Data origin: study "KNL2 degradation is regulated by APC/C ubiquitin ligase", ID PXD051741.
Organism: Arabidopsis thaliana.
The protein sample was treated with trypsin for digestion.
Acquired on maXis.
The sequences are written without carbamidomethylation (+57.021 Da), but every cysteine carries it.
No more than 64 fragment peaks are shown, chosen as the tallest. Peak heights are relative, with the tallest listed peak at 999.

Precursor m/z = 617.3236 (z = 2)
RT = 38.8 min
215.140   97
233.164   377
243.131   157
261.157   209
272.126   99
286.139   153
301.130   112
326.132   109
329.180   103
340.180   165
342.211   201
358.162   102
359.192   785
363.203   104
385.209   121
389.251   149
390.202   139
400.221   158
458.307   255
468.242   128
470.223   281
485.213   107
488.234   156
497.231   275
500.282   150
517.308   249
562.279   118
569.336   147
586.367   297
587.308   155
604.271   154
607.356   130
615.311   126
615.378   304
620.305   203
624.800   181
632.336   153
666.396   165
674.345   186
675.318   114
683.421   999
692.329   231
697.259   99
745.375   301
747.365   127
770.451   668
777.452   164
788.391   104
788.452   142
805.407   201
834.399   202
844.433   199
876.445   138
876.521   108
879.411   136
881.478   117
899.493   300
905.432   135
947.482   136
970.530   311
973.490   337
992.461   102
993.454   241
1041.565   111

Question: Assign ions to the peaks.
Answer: 359.192 (y3+ +PDK); 488.234 (y4+ +E); 587.308 (y5+ +V); 674.345 (y6+ +S); 745.375 (y7+ +A); 844.433 (y8+ +V); 973.490 (y9+ +E); 261.157 (b2+ +FI); 390.202 (b3+ +E); 470.223 (y4-H2O+); 233.164 (a2+)

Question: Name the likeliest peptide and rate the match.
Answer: FIEVASVEPDK 99%
Probably mixed in: YKEAAELAAESPQGILR/3 at m/z 615.99, with 458.307 (y4+); 586.367 (y5+); 683.421 (y6+); 692.329 (b6+); 770.451 (y7+); 805.407 (b7+); 876.445 (b8+); 899.493 (y8+); 947.482 (b9+); 970.530 (y9+); 1041.565 (y10+)